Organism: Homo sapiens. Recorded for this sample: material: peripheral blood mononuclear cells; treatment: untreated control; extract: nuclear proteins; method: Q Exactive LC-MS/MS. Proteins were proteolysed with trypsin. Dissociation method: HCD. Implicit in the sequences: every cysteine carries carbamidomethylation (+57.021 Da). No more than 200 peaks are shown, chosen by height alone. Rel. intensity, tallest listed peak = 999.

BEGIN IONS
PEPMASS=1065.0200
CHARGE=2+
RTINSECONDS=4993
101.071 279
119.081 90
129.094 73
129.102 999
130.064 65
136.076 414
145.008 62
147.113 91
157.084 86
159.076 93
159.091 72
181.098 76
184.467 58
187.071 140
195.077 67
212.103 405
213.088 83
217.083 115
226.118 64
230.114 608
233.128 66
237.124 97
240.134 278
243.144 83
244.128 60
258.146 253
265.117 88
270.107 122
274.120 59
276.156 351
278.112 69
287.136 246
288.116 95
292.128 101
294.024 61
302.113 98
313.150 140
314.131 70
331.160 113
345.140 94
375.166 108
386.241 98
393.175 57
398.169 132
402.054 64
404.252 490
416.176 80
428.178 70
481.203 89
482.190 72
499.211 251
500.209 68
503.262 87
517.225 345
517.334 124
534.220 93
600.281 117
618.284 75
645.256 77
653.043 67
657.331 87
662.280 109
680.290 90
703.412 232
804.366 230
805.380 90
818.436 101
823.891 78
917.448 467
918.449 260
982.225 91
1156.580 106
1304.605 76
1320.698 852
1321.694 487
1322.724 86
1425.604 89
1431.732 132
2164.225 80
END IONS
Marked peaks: y1 +K (147.113), y2 +E (276.156), y3 +K (404.252), y4 +I (517.334), y5 +W (703.412), y6 +D (818.436), y10 (1320.698), b2 +AD (187.071), b3 +T (288.116), b4 +Q (416.176), b5 +T (517.225), b6 +Y (680.290), y1-18 (129.102), y2-18 (258.146), y3-18 (386.241), y11-17 (1431.732), b3-18 (270.107), b4-18 (398.169), b5-18 (499.211), b6-18 (662.280), a2 (159.076), internal-TQT-18 (313.150), internal-TQT (331.160), internal-DTQ (345.140), internal-PYN (375.166), internal-QTY (393.175), internal-PYNK (503.262), internal-PYNKD (618.284), internal-PYNKDW (804.366), Imm-Q (101.071), Imm-Y (136.076), Imm-W (159.091), y10+i (1321.694)
Call: ADTQTYQPYNKDWIKEK as its M+1 isotope, 90%
Mods: none
Cleavages seen: 12 of 16
Protein: Enhancer of rudimentary homolog (ERH, P84090)
Species: Homo sapiens
Observed mass: 2128.025 Da (M+1 peak)
Residues whose order the peaks leave open: A1-D2, P8-K11